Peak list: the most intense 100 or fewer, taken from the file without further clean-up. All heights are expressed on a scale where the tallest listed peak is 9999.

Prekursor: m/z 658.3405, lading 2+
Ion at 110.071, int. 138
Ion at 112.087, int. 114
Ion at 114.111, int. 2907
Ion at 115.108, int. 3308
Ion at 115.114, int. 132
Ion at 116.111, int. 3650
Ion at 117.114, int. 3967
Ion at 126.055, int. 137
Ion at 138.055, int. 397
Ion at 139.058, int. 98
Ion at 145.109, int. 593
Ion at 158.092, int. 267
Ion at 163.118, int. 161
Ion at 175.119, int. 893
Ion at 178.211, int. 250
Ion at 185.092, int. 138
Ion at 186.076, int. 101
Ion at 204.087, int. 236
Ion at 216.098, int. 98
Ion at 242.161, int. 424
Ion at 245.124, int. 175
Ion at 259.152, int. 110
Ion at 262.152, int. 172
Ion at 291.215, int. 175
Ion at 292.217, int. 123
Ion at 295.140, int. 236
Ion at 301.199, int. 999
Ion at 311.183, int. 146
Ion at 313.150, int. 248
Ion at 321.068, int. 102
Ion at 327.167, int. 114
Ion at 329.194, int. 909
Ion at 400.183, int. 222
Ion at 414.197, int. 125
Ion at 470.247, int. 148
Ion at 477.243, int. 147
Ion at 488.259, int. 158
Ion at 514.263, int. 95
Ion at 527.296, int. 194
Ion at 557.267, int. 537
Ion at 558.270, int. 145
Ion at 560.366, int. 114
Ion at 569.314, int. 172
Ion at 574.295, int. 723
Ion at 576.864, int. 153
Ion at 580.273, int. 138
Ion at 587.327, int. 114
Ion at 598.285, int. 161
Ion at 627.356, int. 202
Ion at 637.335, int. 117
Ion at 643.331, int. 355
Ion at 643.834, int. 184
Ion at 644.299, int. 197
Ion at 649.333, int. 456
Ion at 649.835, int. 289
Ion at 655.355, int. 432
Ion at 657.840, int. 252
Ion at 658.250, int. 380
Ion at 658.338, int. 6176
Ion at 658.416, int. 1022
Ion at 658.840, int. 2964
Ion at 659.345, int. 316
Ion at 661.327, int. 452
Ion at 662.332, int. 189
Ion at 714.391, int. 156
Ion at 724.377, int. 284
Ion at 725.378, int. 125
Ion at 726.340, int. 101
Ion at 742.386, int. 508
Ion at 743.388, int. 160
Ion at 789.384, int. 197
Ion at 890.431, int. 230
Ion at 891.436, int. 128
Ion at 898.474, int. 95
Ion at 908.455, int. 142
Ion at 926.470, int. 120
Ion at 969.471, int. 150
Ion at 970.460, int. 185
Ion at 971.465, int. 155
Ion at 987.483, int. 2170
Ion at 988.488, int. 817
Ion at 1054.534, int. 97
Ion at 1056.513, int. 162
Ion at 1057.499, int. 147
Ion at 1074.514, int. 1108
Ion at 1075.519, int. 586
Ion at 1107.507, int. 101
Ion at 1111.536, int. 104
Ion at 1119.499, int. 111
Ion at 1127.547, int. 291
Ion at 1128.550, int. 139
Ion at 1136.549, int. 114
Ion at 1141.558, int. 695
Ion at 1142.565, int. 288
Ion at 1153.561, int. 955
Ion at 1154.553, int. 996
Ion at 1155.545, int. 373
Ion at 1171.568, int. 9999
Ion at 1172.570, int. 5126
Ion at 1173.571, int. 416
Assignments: 175.119 = y1 +R, 262.152 = y2 +S, 477.243 = y4 +SQ, 574.295 = y5 +P, 661.327 = y6 +S, 789.384 = y7 +Q, 890.431 = y8 +T, 987.483 = y9 +P, 1074.514 = y10 +S, 242.161 = b1 +[iTRAQ4plex]-P, 329.194 = b2 +S, 527.296 = b4 +PT, 655.355 = b5 +Q, 742.386 = b6 +S, 926.470 = b8 +PS, 1054.534 = b9 +Q, 1141.558 = b10 +S, 158.092 = y1-NH3, 245.124 = y2-NH3, 557.267 = y5-NH3, 644.299 = y6-NH3, 969.471 = y9-H2O, 970.460 = y9-NH3, 1056.513 = y10-H2O, 1057.499 = y10-NH3, 311.183 = b2-H2O, 637.335 = b5-H2O, 724.377 = b6-H2O, 908.455 = b8-H2O, 301.199 = a2, 627.356 = a5, 714.391 = a6, 898.474 = a8, 649.333 = precursor-H2O^2, 658.338 = precursor^2, 185.092 = internal SP, 216.098 = internal QS, 295.140 = internal QSP-H2O, 313.150 = internal QSP, 327.167 = internal PTQ, 400.183 = internal QSPS, 414.197 = internal SPTQ, 598.285 = internal PTQSPS, 112.087 = imm R-NH3, 145.109 = tag ion, 114.111 = reporter, 115.108 = reporter, 115.114 = reporter, 116.111 = reporter, 117.114 = reporter, 558.270 = y5-NH3 M+1, 649.835 = precursor-H2O^2 M+1, 658.840 = precursor^2 M+1, 659.345 = precursor^2 M+2, 662.332 = y6 M+1, 725.378 = b6-H2O M+1, 743.388 = b6 M+1, 891.436 = y8 M+1, 971.465 = y9-NH3 M+1, 988.488 = y9 M+1, 1075.519 = y10 M+1, 1142.565 = b10 M+1
Best hit: [iTRAQ4plex]-PSPTQSPSQSR (confidence 0.99)
Formula: C51[13C]3H90N17[15N]O20
Calculated monoisotopic mass: 1314.6650 Da
Precursor error: +1.1 ppm
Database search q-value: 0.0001
Measured neutral mass: 1314.666 Da

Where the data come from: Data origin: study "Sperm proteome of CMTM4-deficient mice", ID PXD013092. Source species: Mus musculus. Experimental condition: material: sperm; itraq mix: Cmtm4 knockout and wild type. The proteins were cleaved with trypsin. The mass spectrometer used for acquisition was Q Exactive.